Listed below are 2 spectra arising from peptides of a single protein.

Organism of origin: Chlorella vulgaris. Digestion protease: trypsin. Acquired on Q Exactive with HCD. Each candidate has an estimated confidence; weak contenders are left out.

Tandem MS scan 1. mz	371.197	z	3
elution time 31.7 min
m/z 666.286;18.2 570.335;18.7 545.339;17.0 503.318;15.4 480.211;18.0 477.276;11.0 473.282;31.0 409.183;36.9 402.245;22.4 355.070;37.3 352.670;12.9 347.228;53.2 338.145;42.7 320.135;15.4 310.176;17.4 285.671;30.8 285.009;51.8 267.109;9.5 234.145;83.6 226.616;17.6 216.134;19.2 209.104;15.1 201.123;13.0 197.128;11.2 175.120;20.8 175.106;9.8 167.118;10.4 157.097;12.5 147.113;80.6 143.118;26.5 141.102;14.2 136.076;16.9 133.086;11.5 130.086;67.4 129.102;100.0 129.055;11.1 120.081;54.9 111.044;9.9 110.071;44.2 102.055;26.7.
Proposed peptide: AEHAAEGVLSK (firm, 99%)
Matched peaks: 102.055 (imm. E) | 110.071 (imm. H) | 129.102 (y(1)-H2O) | 130.086 (y(1)-NH3) | 147.113 (y(1)) | 157.097 (int. GV) | 201.123 (int. LS) | 209.104 (int. HA) | 216.134 (y(2)-H2O) | 234.145 (y(2)) | 267.109 (int. EH) | 320.135 (b(3)-H2O) | 338.145 (b(3)) | 347.228 (y(3)) | 409.183 (b(4)) | 503.318 (y(5)) | 666.286 (b(7))

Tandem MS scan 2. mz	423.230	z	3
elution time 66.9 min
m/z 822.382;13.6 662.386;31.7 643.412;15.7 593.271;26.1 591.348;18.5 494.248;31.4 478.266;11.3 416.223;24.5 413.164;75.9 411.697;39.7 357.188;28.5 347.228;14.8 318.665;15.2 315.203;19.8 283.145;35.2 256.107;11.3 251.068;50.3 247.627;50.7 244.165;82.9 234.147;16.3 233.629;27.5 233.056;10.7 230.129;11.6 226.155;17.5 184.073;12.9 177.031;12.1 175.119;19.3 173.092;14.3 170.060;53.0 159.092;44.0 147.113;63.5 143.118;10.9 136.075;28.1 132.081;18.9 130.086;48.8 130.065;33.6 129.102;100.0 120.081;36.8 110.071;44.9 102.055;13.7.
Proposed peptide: RAEHAAEGVLSK (firm, 99%)
Matched peaks: 102.055 (imm. E) | 110.071 (imm. H) | 129.102 (y(1)-H2O) | 130.086 (y(1)-NH3) | 147.113 (y(1)) | 234.147 (y(2)) | 247.627 (b(4)²⁺) | 283.145 (b(5)²⁺) | 318.665 (b(6)²⁺) | 347.228 (y(3)) | 357.188 (b(3)) | 411.697 (b(8)²⁺) | 494.248 (b(4)) | 822.382 (b(8))

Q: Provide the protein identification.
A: Uncharacterized protein (D9Q98_001400, A0A9D4TZZ6).

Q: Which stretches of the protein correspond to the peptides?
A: RAEHAAEGVLSK (276-287), AEHAAEGVLSK (277-287).

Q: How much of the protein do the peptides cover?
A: Coverage: 12 of 337 residues, 4%.